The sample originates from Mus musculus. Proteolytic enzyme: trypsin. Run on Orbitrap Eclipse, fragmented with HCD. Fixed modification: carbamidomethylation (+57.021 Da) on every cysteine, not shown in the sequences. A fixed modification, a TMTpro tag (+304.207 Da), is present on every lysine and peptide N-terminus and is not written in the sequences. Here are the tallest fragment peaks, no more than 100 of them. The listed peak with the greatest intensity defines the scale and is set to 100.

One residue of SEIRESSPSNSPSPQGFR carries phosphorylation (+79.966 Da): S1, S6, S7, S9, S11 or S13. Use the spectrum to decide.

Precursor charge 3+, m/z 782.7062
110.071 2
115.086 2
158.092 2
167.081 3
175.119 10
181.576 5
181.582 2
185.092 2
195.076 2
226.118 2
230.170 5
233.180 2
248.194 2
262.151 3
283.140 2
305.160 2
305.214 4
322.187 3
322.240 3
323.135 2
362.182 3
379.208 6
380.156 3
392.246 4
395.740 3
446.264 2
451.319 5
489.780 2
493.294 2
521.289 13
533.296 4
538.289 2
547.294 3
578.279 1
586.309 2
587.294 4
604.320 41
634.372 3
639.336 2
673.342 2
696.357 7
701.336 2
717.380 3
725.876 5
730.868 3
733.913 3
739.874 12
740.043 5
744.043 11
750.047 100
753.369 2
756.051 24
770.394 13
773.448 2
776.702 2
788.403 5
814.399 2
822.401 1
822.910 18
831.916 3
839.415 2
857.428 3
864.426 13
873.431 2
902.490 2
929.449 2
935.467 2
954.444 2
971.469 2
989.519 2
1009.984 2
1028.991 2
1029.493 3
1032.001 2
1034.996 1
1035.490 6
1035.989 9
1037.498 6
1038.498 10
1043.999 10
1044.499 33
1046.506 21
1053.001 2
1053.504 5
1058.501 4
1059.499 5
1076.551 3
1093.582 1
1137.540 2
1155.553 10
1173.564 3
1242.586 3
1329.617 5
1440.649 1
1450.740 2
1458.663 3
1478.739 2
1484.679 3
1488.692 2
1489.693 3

Modified at S13: SEIRESSPSNSPS[+79.9663]PQGFR. Take b11++ at 739.874 and b11+ at 1478.739: this evidence fits S13 and not S11. The observation of b9++ at 639.336, b10++ at 696.357 and b11++ at 739.874 is consistent with S13 and inconsistent with S9. For b7++ at 547.294, b10++ at 696.357 and b11++ at 739.874, S13 gives a match and placement on S7 gives none.

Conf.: secure
Identified fragments: y1-NH3+ at 158.092; int(SP-H2O) at 167.081; y1+ at 175.119; int(SP) at 185.092; int(PQ) at 226.118; int(PQG) at 283.140; y2-NH3+ at 305.160; whole tag at 305.214; y2+ at 322.187; y3-NH3+ at 362.182; y3+ at 379.208; b1+ at 392.246; b4++ at 395.740; a2+ at 493.294; b2+ at 521.289; b7-H2O++ at 538.289; b7++ at 547.294; y11-H3PO4++ at 578.279; y5-NH3+ at 587.294; y5+ at 604.320; b3+ at 634.372; b9++ at 639.336; y6-H3PO4+ at 673.342; b10++ at 696.357; b11-H2O++ at 730.868; b11++ at 739.874; parent-H3PO4+++ at 750.047; y7-H3PO4+ at 770.394; b4-NH3+ at 773.448; parent-H2O+++ at 776.702; b12++ at 788.403; b13-H3PO4++ at 822.910; y8-H3PO4+ at 857.428; y16-H3PO4++ at 864.426; b5-NH3+ at 902.490; b15-H3PO4++ at 935.467; y9-H3PO4+ at 971.469; b6-NH3+ at 989.519; y10-H3PO4+ at 1058.501; y10-H3PO4+ iso1 at 1059.499; b7-NH3+ at 1076.551; b7+ at 1093.582; y11-H3PO4+ at 1155.553; y12-H3PO4+ at 1242.586; y13-H3PO4+ at 1329.617; a11+ at 1450.740; y14-H3PO4+ at 1458.663; b11+ at 1478.739